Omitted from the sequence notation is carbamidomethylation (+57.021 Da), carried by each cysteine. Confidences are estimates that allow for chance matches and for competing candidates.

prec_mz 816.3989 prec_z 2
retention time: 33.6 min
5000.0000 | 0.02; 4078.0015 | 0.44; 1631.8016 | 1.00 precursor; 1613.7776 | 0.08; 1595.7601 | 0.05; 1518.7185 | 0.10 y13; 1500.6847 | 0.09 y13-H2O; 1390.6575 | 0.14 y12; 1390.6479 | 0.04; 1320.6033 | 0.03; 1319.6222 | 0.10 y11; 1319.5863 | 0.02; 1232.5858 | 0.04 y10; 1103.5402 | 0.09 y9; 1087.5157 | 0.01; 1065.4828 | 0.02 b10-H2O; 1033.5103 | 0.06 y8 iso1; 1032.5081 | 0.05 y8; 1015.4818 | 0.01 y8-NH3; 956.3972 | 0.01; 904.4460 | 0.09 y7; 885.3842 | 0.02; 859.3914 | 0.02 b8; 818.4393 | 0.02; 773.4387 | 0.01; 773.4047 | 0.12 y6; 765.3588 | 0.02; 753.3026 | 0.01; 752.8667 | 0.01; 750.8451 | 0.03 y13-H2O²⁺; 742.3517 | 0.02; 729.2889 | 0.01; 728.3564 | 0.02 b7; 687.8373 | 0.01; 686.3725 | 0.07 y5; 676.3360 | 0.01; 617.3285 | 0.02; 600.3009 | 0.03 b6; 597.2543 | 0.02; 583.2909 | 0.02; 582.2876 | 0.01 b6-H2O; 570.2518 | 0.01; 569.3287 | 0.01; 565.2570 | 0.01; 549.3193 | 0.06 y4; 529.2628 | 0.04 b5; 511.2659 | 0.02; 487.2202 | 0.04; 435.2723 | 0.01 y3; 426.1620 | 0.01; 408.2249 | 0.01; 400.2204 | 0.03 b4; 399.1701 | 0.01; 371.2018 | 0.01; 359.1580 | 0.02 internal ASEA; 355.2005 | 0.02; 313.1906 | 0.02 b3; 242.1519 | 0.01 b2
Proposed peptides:
#1 IQASEAQMSHNFIR 99%
Theoretical neutral mass: 1630.7886 Da
Precursor error: -3.3 ppm
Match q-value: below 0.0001
Observed mass: 1630.783 Da

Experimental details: Sample source (organism): Adineta vaga. Experimental condition: material: whole animal soluble protein extract. Protein cleavage by trypsin. Data were collected on timsTOF Pro.